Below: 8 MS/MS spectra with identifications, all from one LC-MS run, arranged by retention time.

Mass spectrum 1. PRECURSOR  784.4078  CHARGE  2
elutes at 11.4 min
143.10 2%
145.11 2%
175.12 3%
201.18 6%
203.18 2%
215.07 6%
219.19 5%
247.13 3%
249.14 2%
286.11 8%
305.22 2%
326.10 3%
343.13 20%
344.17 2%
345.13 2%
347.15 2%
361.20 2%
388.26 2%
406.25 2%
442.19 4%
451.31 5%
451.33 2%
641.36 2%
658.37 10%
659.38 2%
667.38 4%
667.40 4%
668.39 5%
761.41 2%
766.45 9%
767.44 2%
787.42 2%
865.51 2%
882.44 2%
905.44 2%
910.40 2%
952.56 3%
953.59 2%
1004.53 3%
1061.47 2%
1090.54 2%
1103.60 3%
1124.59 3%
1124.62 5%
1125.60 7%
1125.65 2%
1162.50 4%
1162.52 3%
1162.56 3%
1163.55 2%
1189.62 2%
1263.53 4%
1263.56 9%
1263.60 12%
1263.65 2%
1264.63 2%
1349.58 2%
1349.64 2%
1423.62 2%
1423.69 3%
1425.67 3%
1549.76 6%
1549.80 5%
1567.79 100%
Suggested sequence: (itraq8)-TTC(cam)NEPTVWR
Confidence in the match: fairly confident, 90%
Labelled peaks: precursor 1567.79, y5 658.37, y1 175.12, y9 1162.52, y2-NH3 344.17, y2 361.20, y6 787.42, y8 1061.47, b7-H2O 1090.54

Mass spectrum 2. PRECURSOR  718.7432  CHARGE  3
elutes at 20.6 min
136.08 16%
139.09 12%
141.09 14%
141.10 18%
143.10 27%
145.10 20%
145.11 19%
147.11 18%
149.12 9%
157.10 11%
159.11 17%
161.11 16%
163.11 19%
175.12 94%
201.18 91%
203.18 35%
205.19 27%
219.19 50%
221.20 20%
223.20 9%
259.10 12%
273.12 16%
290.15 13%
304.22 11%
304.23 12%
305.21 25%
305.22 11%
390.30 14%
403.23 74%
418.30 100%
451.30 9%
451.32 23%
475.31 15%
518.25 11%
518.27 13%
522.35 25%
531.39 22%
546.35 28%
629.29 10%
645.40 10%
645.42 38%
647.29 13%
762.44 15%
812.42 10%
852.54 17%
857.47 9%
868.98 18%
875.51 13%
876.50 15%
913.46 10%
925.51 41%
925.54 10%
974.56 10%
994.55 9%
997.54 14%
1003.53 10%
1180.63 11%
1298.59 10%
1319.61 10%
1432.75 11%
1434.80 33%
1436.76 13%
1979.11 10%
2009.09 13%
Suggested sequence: (itraq8)-LLGTGEVTK(itraq8)EDIDR
Confidence in the match: confident, 99%
Labelled peaks: b1 418.30, y1 175.12, y3 403.23, whole tag 305.21, b2 531.39, y13(2+) 868.98, y2-NH3 273.12, b11(2+) 876.50, a1 390.30, b6 875.51, y2 290.15, y5 647.29, y4 518.25, y7 1180.63, y12(2+) 812.42, y5-H2O 629.29

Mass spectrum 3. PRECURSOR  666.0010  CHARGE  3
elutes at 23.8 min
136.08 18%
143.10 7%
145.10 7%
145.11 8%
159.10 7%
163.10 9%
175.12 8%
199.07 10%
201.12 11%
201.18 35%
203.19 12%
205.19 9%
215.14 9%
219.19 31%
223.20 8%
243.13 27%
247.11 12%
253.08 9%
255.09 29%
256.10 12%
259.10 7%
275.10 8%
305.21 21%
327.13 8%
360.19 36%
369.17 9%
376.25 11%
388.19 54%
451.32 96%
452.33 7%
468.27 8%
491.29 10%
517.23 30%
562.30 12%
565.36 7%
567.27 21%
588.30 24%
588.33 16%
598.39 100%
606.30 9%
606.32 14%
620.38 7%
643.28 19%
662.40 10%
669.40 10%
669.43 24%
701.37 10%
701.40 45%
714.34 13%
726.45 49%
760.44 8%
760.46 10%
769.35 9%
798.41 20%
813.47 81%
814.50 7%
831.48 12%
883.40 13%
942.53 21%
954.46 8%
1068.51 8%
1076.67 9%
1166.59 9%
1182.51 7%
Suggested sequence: (itraq8)-ADDYNANNIIGENLR
Confidence in the match: fairly confident, 90%
Labelled peaks: y6 701.40, y5 588.30, whole tag 305.21, Imm-Y 136.08, b5 883.40, b1 376.25, b2 491.29, b3 606.30, b4 769.35, b6 954.46, y1 175.12, b7 1068.51

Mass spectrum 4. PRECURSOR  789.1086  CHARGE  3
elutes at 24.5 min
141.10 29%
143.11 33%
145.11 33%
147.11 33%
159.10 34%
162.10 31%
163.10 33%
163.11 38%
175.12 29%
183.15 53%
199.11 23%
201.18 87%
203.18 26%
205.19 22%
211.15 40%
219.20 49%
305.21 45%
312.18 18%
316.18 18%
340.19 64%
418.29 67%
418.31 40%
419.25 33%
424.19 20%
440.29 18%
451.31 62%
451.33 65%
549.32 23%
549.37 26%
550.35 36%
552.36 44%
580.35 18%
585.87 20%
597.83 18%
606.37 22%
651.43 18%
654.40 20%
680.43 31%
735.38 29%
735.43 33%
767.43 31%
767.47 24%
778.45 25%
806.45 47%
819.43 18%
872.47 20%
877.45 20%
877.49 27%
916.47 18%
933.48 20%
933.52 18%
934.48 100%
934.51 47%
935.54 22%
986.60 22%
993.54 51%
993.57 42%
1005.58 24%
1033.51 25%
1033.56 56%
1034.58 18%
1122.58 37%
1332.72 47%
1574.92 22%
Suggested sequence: (itraq8)-LMGEAAGVPIEPESQTK(itraq8)
Confidence in the match: confident, 99%
Labelled peaks: b1 418.29, y1 451.31, b8 1033.56, y6 993.54, b5 806.45, y9 1332.72, b7 934.51, whole tag 305.21, y2 552.36, y7 1122.58, y3 680.43, b4 735.38, b6 877.49, y4 767.47, b2 549.32, b7-H2O 916.47

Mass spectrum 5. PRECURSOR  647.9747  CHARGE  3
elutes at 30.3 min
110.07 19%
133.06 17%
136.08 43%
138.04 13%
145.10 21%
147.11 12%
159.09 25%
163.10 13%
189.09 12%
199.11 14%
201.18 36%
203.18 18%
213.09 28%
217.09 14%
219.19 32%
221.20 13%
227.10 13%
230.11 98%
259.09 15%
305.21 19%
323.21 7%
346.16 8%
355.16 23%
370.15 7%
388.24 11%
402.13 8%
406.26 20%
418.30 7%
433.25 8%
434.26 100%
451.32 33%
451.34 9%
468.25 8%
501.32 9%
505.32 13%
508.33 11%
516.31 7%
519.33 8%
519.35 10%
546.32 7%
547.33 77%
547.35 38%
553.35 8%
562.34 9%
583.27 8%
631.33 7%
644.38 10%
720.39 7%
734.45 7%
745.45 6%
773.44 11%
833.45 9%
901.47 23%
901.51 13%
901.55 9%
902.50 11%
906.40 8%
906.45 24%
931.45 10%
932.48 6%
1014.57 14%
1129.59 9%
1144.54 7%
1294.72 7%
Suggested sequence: (itraq8)-ELPEQIDTSTYMPN
Confidence in the match: confident, 99%
Labelled peaks: b1 434.26, y2 230.11, Imm-Y 136.08, y2-NH3 213.09, internal PEQ 355.16, a1 406.26, whole tag 305.21, y1 133.06, b6 1014.57, b4 773.44, a2 519.35, b3 644.38, b7 1129.59, internal PEQID 583.27, internal LPEQ 468.25

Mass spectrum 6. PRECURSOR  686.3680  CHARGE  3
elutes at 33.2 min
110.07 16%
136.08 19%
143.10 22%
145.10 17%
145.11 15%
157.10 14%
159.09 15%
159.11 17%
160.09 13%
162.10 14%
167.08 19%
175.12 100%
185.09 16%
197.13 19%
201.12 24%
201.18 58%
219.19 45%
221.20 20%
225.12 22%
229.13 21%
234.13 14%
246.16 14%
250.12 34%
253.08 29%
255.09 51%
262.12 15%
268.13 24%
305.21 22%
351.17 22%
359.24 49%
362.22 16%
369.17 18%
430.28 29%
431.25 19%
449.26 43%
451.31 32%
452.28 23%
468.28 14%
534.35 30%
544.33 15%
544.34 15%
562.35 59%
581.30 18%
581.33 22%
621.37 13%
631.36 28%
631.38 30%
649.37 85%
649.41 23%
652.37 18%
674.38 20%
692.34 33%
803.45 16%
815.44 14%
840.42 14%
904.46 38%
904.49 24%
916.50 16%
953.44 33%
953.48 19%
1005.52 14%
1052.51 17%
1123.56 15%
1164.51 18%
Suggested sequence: (itraq8)-GSLSPSTAVNFSMDIAR
Confidence in the match: confident, 99%
Labelled peaks: y1 175.12, b4 649.37, b3 562.35, y3 359.24, b2 449.26, y6 692.34, y8 953.44, a3 534.35, b4-H2O 631.36, whole tag 305.21, y2-NH3 229.13, b2-H2O 431.25, y9 1052.51, b7-H2O 916.50, b3-H2O 544.34, y10 1123.56, y2 246.16

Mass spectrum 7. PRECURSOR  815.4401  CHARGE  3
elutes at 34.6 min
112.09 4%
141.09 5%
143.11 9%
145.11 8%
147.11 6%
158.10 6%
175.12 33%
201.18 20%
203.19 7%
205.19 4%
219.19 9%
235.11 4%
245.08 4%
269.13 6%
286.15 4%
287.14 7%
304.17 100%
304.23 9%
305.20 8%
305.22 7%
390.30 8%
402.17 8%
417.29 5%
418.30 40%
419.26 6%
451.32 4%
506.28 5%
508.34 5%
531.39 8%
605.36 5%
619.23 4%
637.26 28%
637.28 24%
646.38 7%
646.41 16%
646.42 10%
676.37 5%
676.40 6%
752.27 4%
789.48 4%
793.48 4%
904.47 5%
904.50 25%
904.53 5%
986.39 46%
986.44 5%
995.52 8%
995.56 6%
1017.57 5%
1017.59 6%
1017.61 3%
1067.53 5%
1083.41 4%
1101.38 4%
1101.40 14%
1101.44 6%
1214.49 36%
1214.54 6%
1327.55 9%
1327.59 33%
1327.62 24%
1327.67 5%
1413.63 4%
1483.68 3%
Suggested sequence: (itraq8)-NSVALDIVNFGEEDEGK(itraq8)
Confidence in the match: fairly confident, 90%
Labelled peaks: b6 904.50, b4 676.40, b1 419.26, b7 1017.59, b3 605.36, y2 508.34, b2 506.28, y7 1067.53, y1 451.32, b5 789.48

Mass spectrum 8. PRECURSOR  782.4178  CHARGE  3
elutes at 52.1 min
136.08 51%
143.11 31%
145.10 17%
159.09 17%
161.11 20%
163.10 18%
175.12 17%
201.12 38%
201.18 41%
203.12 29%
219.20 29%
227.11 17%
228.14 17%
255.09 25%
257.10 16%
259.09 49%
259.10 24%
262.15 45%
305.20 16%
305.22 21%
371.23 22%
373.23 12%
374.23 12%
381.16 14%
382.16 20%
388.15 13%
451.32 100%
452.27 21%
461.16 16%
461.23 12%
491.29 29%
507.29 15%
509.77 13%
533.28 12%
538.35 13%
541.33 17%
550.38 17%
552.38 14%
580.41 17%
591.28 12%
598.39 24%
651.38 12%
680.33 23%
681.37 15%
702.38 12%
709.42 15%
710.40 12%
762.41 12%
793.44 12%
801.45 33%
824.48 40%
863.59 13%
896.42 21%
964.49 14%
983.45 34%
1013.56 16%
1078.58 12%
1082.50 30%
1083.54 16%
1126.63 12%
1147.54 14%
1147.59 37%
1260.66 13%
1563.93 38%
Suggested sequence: (itraq8)-WPNVIVQFEDFQSK(itraq8)
Confidence in the match: fairly confident, 90%
Labelled peaks: b4 801.45, b1 491.29, Imm-W 159.09, y2 538.35, b3 702.38

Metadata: Species sampled: Arachis hypogaea. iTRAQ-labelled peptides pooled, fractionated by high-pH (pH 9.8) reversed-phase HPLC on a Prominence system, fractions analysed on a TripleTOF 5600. The protease here was trypsin. Measurements were performed with TripleTOF 5600 as the instrument.